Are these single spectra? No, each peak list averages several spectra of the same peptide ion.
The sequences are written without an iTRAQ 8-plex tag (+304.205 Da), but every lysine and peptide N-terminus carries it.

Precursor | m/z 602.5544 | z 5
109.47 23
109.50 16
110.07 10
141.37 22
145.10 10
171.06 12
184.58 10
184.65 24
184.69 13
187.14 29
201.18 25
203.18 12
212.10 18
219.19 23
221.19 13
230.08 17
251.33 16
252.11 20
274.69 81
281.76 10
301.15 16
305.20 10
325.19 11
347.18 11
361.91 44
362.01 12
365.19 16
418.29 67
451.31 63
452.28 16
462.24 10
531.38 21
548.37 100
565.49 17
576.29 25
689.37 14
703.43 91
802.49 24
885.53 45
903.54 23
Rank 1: LLGDVTIAN[+0.9840]GGVMPNIHNLLLPK
Posterior probability: 70%
Competing matches: LLGDVTIANGGVMPN[+0.9840]IHNLLLPK, probability 10%; LLGDVTIANGGVMPNIHN[+0.9840]LLLPK, probability 10%
Same sequence; the site is what is uncertain.
Assignments (best match): 451.31 y1+; 548.37 y2+; 274.69 y2++; 418.29 b1+; 531.38 b2+; 703.43 b4+; 802.49 b5+; 903.54 b6+; 885.53 b6-H2O+; 212.10 int(PN); 230.08 int(N[+0.9840]GG); 252.11 int(HN); 325.19 int(PNI); 365.19 int(NIH); 462.24 int(PNIH); 576.29 int(PNIHN); 689.37 int(PNIHNL); 110.07 H immonium

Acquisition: The sample under study is from Arabidopsis thaliana. Tandem mass spectra were obtained by HCD.